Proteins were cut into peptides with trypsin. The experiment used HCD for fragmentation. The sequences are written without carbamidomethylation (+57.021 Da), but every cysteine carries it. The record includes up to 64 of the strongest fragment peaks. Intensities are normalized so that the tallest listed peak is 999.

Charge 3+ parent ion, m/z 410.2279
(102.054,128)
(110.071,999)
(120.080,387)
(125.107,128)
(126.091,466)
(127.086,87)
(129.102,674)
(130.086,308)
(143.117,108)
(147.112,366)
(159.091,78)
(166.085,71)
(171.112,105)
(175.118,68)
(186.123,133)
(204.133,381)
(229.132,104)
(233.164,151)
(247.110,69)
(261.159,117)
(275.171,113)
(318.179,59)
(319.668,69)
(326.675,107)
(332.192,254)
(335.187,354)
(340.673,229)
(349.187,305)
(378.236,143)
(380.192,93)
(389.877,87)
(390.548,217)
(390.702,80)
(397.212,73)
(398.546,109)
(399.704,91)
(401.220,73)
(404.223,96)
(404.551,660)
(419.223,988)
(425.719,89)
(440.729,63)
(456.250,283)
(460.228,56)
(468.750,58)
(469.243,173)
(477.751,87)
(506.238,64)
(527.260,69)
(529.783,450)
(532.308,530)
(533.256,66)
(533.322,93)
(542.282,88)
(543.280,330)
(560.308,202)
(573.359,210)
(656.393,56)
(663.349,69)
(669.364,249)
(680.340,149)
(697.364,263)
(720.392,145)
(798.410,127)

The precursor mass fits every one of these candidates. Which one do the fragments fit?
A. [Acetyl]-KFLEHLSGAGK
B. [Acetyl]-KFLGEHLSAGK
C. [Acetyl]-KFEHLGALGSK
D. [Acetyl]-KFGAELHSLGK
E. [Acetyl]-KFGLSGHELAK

The peptide is [Acetyl]-KFLEHLSGAGK (A). Per candidate, the matched b and y ions number 18 for A, 10 for B, 8 for C, 6 for D and 5 for E.

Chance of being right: 99%
Assignments: 110.071 -> Imm-H | 419.223 -> y5 | 129.102 -> y1-H2O | 404.551 -> p-NH3+++ | 532.308 -> y6 | 529.783 -> y10++ | 120.080 -> Imm-F | 204.133 -> y2 | 147.112 -> y1 | 335.187 -> y7++ | 543.280 -> b4-NH3 | 130.086 -> y1-NH3 | 349.187 -> b5++ | 456.250 -> y9++ | 697.364 -> b5 | 332.192 -> y4 | 669.364 -> y7 | 340.673 -> b5-NH3++ | 560.308 -> b4 | 469.243 -> b8-NH3++ | 233.164 -> internal FL-CO | 680.340 -> b5-NH3 | 186.123 -> y2-H2O | 102.054 -> Imm-E | 798.410 -> y8 | 261.159 -> internal FL | 275.171 -> y3 | 143.117 -> a1 | 326.675 -> y7-NH3++ | 171.112 -> b1 | 404.223 -> p-H2O+++ | 380.192 -> internal LEH | 399.704 -> y8++ | 477.751 -> b8++ | 390.702 -> y8-H2O++ | 397.212 -> b6-NH3++ | 527.260 -> internal FLEH | 440.729 -> b7-NH3++ | 318.179 -> b2 | 468.750 -> b8-H2O++